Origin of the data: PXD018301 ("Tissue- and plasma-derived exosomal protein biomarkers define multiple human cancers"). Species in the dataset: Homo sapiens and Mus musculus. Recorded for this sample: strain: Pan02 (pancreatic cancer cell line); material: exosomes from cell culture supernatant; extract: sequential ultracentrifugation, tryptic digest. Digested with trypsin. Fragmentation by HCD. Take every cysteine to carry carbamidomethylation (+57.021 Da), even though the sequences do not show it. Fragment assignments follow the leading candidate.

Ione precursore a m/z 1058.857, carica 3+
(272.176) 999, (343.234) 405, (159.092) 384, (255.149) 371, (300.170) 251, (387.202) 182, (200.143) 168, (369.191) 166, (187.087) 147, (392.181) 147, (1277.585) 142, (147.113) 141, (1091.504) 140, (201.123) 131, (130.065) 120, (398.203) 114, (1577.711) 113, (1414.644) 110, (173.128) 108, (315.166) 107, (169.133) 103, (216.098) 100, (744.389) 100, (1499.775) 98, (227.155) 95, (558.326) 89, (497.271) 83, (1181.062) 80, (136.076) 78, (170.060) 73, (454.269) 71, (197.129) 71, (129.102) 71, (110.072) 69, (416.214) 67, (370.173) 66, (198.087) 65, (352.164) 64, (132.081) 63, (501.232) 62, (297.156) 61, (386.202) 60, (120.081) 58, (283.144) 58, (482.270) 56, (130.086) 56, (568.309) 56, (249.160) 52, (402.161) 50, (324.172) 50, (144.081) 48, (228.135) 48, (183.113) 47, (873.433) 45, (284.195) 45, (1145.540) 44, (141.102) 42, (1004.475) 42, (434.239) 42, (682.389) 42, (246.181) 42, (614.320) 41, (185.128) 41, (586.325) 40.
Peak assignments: y1 at 147.11, y2 at 246.18, y3 at 343.23, y5 at 558.33, y7 at 744.39, y8 at 873.43, y9 at 1004.48, y10 at 1091.50, y11 at 1277.59, y12 at 1414.64, y13 at 1577.71, y20++ at 1145.54, y21++ at 1181.06, b2 at 300.17, b3 at 387.20, y1-H2O at 129.10, y1-NH3 at 130.09, y4-NH3 at 454.27, b3-H2O at 369.19, a2 at 272.18, PV-CO internal at 169.13, IS-CO internal at 173.13, IS-H2O internal at 183.11, AL internal at 185.13, PV internal at 197.13, NT-H2O internal at 198.09, IS internal at 201.12, NT internal at 216.10, LN internal at 228.14, VAL internal at 284.20, SLN-H2O internal at 297.16, SLN internal at 315.17, NTVA internal at 386.20, TDNA internal at 402.16, SLNT internal at 416.21, imm H at 110.07, imm Y at 136.08, imm W at 159.09
Best match: WISLNTVALVTDNAVYHWSMEGESQPVK (prob. 0.99)
PTMs: none
Elemental formula: C143H216N36O44S
Intensity explained: 69%
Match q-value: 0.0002
Neutral mass: 3173.549 Da